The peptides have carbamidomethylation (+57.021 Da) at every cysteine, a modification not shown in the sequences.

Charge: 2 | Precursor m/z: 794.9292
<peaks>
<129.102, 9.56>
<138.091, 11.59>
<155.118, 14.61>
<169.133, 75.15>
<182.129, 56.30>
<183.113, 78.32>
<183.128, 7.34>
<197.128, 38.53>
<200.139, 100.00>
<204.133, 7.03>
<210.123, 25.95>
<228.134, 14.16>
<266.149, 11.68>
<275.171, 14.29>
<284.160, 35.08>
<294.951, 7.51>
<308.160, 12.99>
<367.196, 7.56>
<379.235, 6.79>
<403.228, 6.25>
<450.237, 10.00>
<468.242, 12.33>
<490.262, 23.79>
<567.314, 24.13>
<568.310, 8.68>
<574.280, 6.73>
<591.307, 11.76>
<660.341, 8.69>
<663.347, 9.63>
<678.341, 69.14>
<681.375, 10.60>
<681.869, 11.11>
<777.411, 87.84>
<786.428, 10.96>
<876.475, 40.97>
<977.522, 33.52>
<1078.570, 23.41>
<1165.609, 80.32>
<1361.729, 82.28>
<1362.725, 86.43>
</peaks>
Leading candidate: QVPVSTTVVSTSQAGK (prob. 99%)
PTMs: none
Formula: C67H117N19O25
Intensity explained: 76%
Bond coverage: 12 of 15
Source protein: Nuclear factor related to kappa-B-binding protein (NFRKB, Q6P4R8)
Observed mass: 1587.844 Da
Order not fixed by the main ion series: Q1-V2, P3-V4, G15-K16
Ion assignments: 204.133 is y(2), 275.171 is y(3), 403.228 is y(4), 490.262 is y(5), 591.307 is y(6), 678.341 is y(7), 777.411 is y(8), 876.475 is y(9), 977.522 is y(10), 1078.570 is y(11), 1165.609 is y(12), 1361.729 is y(14), 681.375 is y(14)(2+), 228.134 is b(2), 129.102 is y(1)-18, 574.280 is y(6)-17, 210.123 is b(2)-18, 308.160 is b(3)-17, 200.139 is a(2), 169.133 is int. VP-28, 197.128 is int. VP, 266.149 is int. PVS-18, 284.160 is int. PVS, 1362.725 is y(14) isotope

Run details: The sample comes from Homo sapiens. The peptides come from proteins digested with trypsin. Fragmented by HCD.